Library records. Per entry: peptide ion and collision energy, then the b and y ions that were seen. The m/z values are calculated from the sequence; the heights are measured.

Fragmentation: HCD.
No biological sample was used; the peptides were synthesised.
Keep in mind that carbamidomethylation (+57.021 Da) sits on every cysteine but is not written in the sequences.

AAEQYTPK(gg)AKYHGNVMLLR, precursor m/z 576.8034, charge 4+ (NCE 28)
BEGIN PEAKS
143.081,37 b2
175.119,7 y1
272.124,10 b3
400.183,3 b4
401.287,6 y3
470.263,5 y8^2
532.328,14 y4
547.640,100 y13^3
581.323,50 y14^3
615.842,3 y10^2
631.396,4 y5
635.677,60 y15^3
651.361,6 y11^2
678.363,20 y16^3
710.698,3 b18^3
721.377,26 y17^3
745.056,13 y18^3
772.430,5 y12^2
802.460,11 y7
820.956,79 y13^2
871.480,21 y14^2
939.519,4 y8
953.012,18 y15^2
END PEAKS

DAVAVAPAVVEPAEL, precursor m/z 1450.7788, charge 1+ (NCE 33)
BEGIN PEAKS
187.071,7 b2
261.145,4 y2
286.140,41 b3
332.182,3 y3
357.177,100 b4
429.234,55 y4
456.245,66 b5
527.282,50 b6
558.277,10 y5
624.335,16 b7
657.345,1 y6
695.372,16 b8
794.441,15 b9
893.509,4 b10
924.504,14 y9
995.541,3 y10
END PEAKS

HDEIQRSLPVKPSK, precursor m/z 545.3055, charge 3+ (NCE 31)
BEGIN PEAKS
147.113,44 y1
234.145,11 y2
253.093,33 b2
331.198,100 y3
433.709,11 b7^2
490.251,44 b8^2
538.778,22 b9^2
588.312,44 b10^2
652.359,67 b11^2
655.414,22 y6
691.412,44 y12^2
748.925,89 y13^2
979.496,22 b8
END PEAKS

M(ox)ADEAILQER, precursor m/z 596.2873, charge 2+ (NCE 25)
BEGIN PEAKS
175.119,9 y1
219.080,59 b2
304.162,21 y2
334.107,29 b3
432.220,45 y3
463.149,29 b4
534.186,35 b5
545.304,100 y4
647.271,24 b6
658.388,61 y5
729.425,55 y6
760.355,8 b7
858.468,38 y7
888.413,3 b8
973.495,70 y8
1017.456,2 b9
1044.532,15 y9
END PEAKS

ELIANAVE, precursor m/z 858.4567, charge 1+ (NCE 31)
BEGIN PEAKS
243.134,100 b2
247.129,35 y2
356.218,39 b3
427.255,23 b4
432.209,9 y4
541.298,25 b5
612.335,67 b6
END PEAKS

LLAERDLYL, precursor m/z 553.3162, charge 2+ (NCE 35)
BEGIN PEAKS
132.102,12 y1
227.175,16 b2
295.165,10 y2
298.213,1 b3
349.695,1 b6^2
583.356,2 b5
679.377,6 y5
698.383,25 b6
808.420,10 y6
811.467,26 b7
879.457,100 y7
974.531,13 b8
992.541,20 y8
END PEAKS

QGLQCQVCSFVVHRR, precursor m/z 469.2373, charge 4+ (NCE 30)
BEGIN PEAKS
175.119,8 y1
299.171,9 b3
333.712,3 y5^2
354.187,3 y8^3
407.246,5 y6^2
427.230,12 b4
450.762,24 y7^2
530.777,100 y8^2
580.311,33 y9^2
587.261,4 b5
644.341,6 y10^2
715.319,6 b6
724.356,3 y11^2
END PEAKS

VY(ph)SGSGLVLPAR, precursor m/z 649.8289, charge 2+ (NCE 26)
BEGIN PEAKS
175.119,6 y1
246.156,3 y2
343.105,94 b2
343.209,100 y3
430.137,21 b3
456.293,61 y4
487.159,8 b4
555.361,33 y5
574.191,6 b5
631.212,4 b6
668.445,10 y6
725.467,28 y7
744.296,19 b7
812.499,15 y8
843.365,20 b8
869.520,29 y9
956.552,96 y10
1053.502,1 b10
1124.539,1 b11
1199.582,14 y11
END PEAKS